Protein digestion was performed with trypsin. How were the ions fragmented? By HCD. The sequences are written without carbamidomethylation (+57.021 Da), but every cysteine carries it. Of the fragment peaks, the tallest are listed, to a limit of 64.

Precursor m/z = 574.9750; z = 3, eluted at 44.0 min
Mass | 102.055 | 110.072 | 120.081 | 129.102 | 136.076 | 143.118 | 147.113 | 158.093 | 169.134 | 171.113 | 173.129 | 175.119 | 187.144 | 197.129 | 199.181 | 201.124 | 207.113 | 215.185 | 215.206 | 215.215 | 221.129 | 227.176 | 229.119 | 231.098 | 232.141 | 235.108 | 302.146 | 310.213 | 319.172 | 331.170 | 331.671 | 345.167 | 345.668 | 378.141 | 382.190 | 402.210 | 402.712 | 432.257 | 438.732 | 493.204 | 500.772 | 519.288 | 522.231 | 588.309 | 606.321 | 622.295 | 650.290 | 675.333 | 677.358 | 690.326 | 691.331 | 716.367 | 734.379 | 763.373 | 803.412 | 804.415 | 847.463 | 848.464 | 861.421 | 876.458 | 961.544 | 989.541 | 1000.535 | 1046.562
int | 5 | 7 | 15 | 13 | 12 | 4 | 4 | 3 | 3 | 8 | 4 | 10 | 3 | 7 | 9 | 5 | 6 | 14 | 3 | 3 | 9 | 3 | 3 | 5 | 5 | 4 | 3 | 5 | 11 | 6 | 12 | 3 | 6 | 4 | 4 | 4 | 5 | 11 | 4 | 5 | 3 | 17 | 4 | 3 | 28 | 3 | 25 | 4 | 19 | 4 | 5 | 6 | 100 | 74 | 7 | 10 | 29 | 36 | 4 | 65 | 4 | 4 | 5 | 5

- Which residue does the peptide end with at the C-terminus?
  Arginine, R.

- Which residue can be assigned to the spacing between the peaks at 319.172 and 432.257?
  The observed gap, 113.085, agrees with the residue mass of leucine or isoleucine (L/I), 113.084.

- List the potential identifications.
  {"YRSDGALLLGASSLSGR": "near certain"}

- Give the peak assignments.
  immonium Y 136.076
internal LG-CO 143.118
y1-NH3 158.093
internal LG 171.113
internal SL-CO 173.129
y1 175.119
internal LL-CO 199.181
internal SL 201.124
internal LL 227.176
y2 232.141
y3-NH3 302.146
y3 319.172
b7(2+) 382.190
y4 432.257
b8(2+) 438.732
y5 519.288
b4 522.231
y6-H2O 588.309
y6 606.321
a6 622.295
b6 650.290
y7 677.358
y8-H2O 716.367
y8 734.379
b7 763.373
y9 847.463
a8 848.464
b8 876.458
a9 961.544
b9 989.541
b10 1046.562

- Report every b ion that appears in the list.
  b4, b6, b7, b8, b9 and b10.

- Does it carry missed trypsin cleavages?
  1 altogether: after R2.

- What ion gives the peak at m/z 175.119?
  That peak, m/z 175.119, is y1: the last residue (R), charge 1+.

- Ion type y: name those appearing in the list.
  y1, y2, y3, y4, y5, y6, y7, y8 and y9.